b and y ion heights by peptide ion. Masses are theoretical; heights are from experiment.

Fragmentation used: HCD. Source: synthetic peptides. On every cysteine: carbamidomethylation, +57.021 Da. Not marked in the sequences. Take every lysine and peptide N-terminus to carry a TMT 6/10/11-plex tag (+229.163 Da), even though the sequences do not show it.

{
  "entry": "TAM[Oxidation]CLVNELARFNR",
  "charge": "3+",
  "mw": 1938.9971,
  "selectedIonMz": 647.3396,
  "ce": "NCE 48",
  "msms": [[175.119, 100, "y1"], [289.162, 15, "y2"], [296.669, 2, "y4++"], [331.218, 53, "b1"], [332.188, 4, "y5++"], [388.730, 26, "y6++"], [402.255, 96, "b2"], [436.230, 32, "y3"], [453.251, 9, "y7++"], [510.273, 5, "y8++"], [549.290, 22, "b3"], [559.807, 7, "y9++"], [592.331, 2, "y4"], [616.349, 17, "y10++"], [696.364, 6, "y11++"], [709.321, 9, "b4"], [776.453, 5, "y6"], [1019.538, 3, "y8"], [1118.607, 2, "y9"]]
}

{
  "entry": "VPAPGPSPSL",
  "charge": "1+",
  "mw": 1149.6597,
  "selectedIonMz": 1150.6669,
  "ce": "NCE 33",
  "msms": [[316.187, 13, "y3"], [329.239, 28, "b1"], [403.219, 2, "y4"], [426.291, 6, "b2"], [497.328, 26, "b3"], [500.271, 8, "y5"], [557.293, 4, "y6"], [651.403, 6, "b5"], [654.346, 100, "y7"], [725.383, 6, "y8"], [822.436, 28, "y9"], [835.488, 5, "b7"], [1019.572, 2, "b9"]]
}

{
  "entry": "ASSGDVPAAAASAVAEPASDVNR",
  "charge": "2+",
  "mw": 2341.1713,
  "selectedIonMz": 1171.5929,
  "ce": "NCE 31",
  "msms": [[175.119, 3, "y1"], [301.207, 9, "b1"], [388.239, 27, "b2"], [475.271, 4, "b3"], [532.293, 3, "b4"], [590.289, 3, "y5"], [647.320, 100, "b5"], [746.388, 71, "b6"], [758.379, 54, "y7"], [887.422, 8, "y8"], [914.478, 9, "b8"], [958.459, 19, "y9"], [985.515, 12, "b9"], [1056.552, 13, "b10"], [1057.527, 4, "y10"], [1127.589, 12, "b11"], [1128.564, 4, "y11"], [1214.621, 3, "b12"], [1215.596, 11, "y12"], [1285.659, 4, "b13"], [1286.634, 12, "y13"], [1357.671, 13, "y14"], [1384.727, 16, "b14"], [1428.708, 8, "y15"], [1455.764, 8, "b15"], [1584.807, 28, "b16"], [1596.798, 67, "y17"], [1695.866, 38, "y18"], [1954.956, 10, "b20"]]
}

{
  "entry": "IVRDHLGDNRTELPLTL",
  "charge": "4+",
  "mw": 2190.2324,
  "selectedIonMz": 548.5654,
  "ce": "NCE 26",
  "msms": [[132.102, 18, "y1"], [233.150, 20, "y2"], [357.229, 2, "b4++"], [443.286, 1, "y4"], [545.964, 5, "b12+++"], [568.325, 8, "b8++"], [583.658, 31, "b13+++"], [616.009, 6, "b14+++"], [653.704, 100, "b15+++"], [687.387, 65, "b16+++"]]
}

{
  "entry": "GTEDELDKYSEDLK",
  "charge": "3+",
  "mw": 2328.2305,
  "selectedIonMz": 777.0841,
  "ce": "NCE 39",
  "msms": [[287.192, 16, "b1"], [376.276, 59, "y1"], [388.239, 11, "b2"], [489.360, 100, "y2"], [517.282, 17, "b3"], [604.387, 16, "y3"], [632.309, 69, "b4"], [670.895, 60, "y7++"], [673.864, 19, "b8++"], [728.408, 5, "y8++"], [733.429, 6, "y4"], [755.396, 10, "b9++"], [761.352, 27, "b5"], [784.950, 11, "y9++"], [820.461, 24, "y5"], [849.472, 14, "y10++"], [863.433, 5, "b11++"], [874.436, 8, "b6"], [906.985, 4, "y11++"], [920.946, 32, "b12++"], [977.488, 2, "b13++"], [983.525, 13, "y6"], [989.462, 47, "b7"]]
}

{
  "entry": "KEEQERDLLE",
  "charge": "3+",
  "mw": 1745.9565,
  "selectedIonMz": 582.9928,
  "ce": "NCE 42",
  "msms": [[148.060, 61, "y1"], [261.145, 37, "y2"], [294.218, 23, "b1++"], [358.739, 39, "b2++"], [423.260, 73, "b3++"], [487.290, 100, "b4++"], [551.811, 64, "b5++"], [587.428, 11, "b1"], [645.357, 36, "y5"], [687.375, 21, "b7++"], [774.399, 11, "y6"], [902.458, 23, "y7"], [1031.500, 18, "y8"], [1160.543, 14, "y9"]]
}

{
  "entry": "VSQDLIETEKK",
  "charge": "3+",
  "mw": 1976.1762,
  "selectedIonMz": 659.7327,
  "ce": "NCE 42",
  "msms": [[329.239, 64, "b1"], [367.270, 20, "y2++"], [376.276, 43, "y1"], [416.271, 22, "b2"], [431.792, 6, "y3++"], [482.316, 21, "y4++"], [544.329, 14, "b3"], [546.837, 10, "y5++"], [603.379, 6, "y6++"], [659.356, 100, "b4"], [659.921, 15, "y7++"], [717.434, 7, "y8++"], [733.534, 9, "y2"], [772.440, 33, "b5"], [781.464, 2, "y9++"], [801.461, 3, "b10++"], [824.980, 12, "y10++"], [862.576, 5, "y3"], [885.524, 14, "b6"], [963.624, 9, "y4"], [1014.567, 7, "b7"], [1092.667, 5, "y5"], [1115.615, 1, "b8"]]
}

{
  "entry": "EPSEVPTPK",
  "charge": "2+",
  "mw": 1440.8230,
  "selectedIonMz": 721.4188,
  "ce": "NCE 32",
  "msms": [[359.213, 100, "b1"], [376.276, 4, "y1"], [456.266, 4, "b2"], [473.328, 73, "y2"], [542.316, 6, "y8++"], [543.298, 4, "b3"], [574.376, 5, "y3"], [671.429, 92, "y4"], [672.340, 36, "b4"], [770.497, 14, "y5"], [771.409, 47, "b5"], [868.461, 2, "b6"], [899.540, 3, "y6"], [969.509, 15, "b7"], [986.572, 3, "y7"], [1083.625, 52, "y8"]]
}

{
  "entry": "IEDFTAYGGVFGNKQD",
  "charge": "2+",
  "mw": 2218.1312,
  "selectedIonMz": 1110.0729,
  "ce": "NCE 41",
  "msms": [[343.254, 32, "b1"], [472.297, 29, "b2"], [587.324, 100, "b3"], [619.361, 11, "y3"], [733.404, 8, "y4"], [734.392, 23, "b4"], [790.426, 15, "y5"], [835.440, 25, "b5"], [906.477, 16, "b6"], [937.494, 10, "y6"], [1036.562, 2, "y7"], [1069.540, 6, "b7"], [1093.584, 3, "y8"], [1126.562, 4, "b8"], [1150.605, 5, "y9"], [1183.583, 9, "b9"], [1282.652, 3, "b10"], [1313.669, 2, "y10"]]
}